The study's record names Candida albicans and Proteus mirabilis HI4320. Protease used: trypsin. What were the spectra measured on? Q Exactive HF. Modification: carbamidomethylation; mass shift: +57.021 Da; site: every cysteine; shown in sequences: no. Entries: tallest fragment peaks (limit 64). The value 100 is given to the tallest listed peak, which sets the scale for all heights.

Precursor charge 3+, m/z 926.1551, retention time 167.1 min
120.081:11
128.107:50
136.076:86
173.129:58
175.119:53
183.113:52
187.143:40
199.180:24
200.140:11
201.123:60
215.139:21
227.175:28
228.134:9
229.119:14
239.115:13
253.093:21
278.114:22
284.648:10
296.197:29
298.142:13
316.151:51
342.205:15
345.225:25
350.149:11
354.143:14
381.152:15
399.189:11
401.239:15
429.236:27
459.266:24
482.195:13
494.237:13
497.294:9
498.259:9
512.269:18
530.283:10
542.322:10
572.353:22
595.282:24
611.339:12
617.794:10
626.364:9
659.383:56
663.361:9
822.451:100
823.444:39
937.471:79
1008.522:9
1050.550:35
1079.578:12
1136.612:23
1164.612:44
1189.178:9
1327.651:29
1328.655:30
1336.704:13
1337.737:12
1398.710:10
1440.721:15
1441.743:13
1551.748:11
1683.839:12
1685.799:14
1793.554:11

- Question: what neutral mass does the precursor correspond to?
  2775.443 Da, which is the difference m/z − 1.00728 multiplied by 3.

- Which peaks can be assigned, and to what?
  175.119  y1
345.225  y3
459.266  y4
572.353  y5
659.383  y6
822.451  y7
937.471  y8
1050.550  y9
1164.612  y10
1327.651  y11
1440.721  y12
1683.839  y14
201.123  b2
401.239  b4
1336.704  b12
183.113  b2-H2O
296.197  b3-H2O
498.259  b5-H2O
611.339  b6-H2O
173.129  a2
187.143  internal TL-CO
199.180  internal LL-CO
200.140  internal NL-CO
215.139  internal TL
227.175  internal LL
228.134  internal NL
229.119  internal DL
239.115  internal TH
253.093  internal HD
278.114  internal YN
298.142  internal LSD-H2O
316.151  internal LSD
342.205  internal DLL
354.143  internal THD
381.152  internal HDQ
429.236  internal LSDL
482.195  internal THDQ
494.237  internal HDQL
136.076  immonium Y
1328.655  y11 13C

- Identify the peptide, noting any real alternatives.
  VTLSDLLLTHDQLYNLDYSLNGLR
Conf.: high

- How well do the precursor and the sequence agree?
  -0.3 ppm, based on a calculated m/z of 926.1554.

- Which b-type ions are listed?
  b2, b4 and b12.

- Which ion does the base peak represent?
  The peak at m/z 822.451 is assigned to y7, which represents the last 7 residues (YSLNGLR), charge 1+.